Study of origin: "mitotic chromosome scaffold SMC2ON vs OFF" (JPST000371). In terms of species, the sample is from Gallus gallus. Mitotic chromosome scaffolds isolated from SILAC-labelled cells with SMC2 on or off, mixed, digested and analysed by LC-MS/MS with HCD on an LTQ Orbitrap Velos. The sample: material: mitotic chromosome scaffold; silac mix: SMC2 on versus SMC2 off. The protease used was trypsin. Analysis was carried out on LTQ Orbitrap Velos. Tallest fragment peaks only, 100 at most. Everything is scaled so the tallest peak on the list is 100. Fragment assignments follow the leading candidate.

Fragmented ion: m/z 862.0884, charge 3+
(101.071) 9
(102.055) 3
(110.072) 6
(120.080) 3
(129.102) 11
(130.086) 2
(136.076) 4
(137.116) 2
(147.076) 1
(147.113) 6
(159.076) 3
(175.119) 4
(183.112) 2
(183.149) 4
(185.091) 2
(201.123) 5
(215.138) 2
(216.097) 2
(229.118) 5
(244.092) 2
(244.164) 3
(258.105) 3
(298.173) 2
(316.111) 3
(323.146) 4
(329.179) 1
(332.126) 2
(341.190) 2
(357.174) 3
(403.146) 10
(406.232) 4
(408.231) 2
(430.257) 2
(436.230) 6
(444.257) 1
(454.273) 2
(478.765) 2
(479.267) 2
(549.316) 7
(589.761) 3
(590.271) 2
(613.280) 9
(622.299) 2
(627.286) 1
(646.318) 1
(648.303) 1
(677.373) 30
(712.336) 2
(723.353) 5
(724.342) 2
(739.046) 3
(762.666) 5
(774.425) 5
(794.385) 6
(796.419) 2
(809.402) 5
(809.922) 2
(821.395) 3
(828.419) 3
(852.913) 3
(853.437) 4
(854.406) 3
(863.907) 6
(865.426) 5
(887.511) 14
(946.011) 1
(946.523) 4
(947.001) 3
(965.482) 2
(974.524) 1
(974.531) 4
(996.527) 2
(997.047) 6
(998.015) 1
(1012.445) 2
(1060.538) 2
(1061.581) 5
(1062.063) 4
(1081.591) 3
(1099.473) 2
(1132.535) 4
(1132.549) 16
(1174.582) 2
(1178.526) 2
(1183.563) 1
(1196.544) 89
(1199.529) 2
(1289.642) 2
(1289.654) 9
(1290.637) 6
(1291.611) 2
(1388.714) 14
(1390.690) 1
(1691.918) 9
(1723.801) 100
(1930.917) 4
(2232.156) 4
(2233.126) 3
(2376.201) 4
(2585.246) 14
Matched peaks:
ion	m/z
y12	1196.54
b6	677.37
y12-CH4SO	1132.55
b8	887.51
b13	1388.71
y1-H2O	129.10
internal SAED	403.15
a1	101.07
b12	1289.65
internal PISAED	613.28
b5	549.32
y1	147.11
imm(H)	110.07
b4	436.23
y8	794.39
y9	865.43
b7	774.43
y7	723.35
internal IS	201.12
b3	323.15
y4	406.23
b9	974.53
internal SA	159.08
internal AED	316.11
imm(E)	102.06
y12-H2O++	589.76
internal PS	185.09
y6	622.30
y1-NH3	130.09
b9-NH3++	479.27
y10	1012.45
internal PSM[Oxidation]	332.13
b9-H2O++	478.77
internal IS-H2O	183.11
y12-NH3++	590.27
internal PIS	298.17
a4	408.23
y12-H2O	1178.53
b8++	444.26
y13++	648.30
Match: [Carbamidomethyl]-AGHIIQPISAEDVPSM[Oxidation]AATTDTGTK (tentative, 50%); alternatively AGH[Carbamidomethyl]IIQPISAEDVPSM[Oxidation]AATTDTGTK (speculative, 20%)
Same sequence; the site is what is uncertain.
Observed mass: 2583.243 Da